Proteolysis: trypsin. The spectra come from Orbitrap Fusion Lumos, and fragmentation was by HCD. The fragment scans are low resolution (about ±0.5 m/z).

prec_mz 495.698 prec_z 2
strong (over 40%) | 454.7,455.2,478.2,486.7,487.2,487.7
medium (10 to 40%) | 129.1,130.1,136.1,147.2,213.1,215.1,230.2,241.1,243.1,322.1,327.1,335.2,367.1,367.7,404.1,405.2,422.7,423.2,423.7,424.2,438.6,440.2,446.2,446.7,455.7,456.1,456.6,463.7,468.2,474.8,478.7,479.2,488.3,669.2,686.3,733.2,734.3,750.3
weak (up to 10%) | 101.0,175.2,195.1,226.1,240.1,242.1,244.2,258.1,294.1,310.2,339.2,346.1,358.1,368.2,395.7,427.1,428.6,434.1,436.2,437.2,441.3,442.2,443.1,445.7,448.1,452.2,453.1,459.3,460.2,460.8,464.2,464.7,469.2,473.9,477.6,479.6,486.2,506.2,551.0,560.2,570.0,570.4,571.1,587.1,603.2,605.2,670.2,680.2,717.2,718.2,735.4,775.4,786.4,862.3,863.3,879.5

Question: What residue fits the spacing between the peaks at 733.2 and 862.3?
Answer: Here the gap is 129.1, a match for glutamate (E) with its residue mass of 129.0.

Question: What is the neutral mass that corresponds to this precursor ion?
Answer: The expression (m/z − 1.00728) × 2 evaluates to 989.381 Da.

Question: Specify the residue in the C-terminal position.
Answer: It is lysine (K).

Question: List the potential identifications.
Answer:
* QEYM(ox)EM(ox)K 0.99

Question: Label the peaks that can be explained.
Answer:
mz,ion
147.2,y1
294.1,y2
423.2,y3
570.4,y4
733.2,y5
367.1,y5++
862.3,y6
258.1,b2
129.1,y1-H2O
405.2,y3-H2O
240.1,b2-H2O
241.1,b2-NH3
404.1,b3-NH3
680.2,b5-NH3
101.0,a1
230.2,a2
487.2,precursor-H2O++
136.1,imm Y
734.3,y5 13C

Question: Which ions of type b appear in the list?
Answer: b2.

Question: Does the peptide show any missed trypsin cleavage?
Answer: There are none.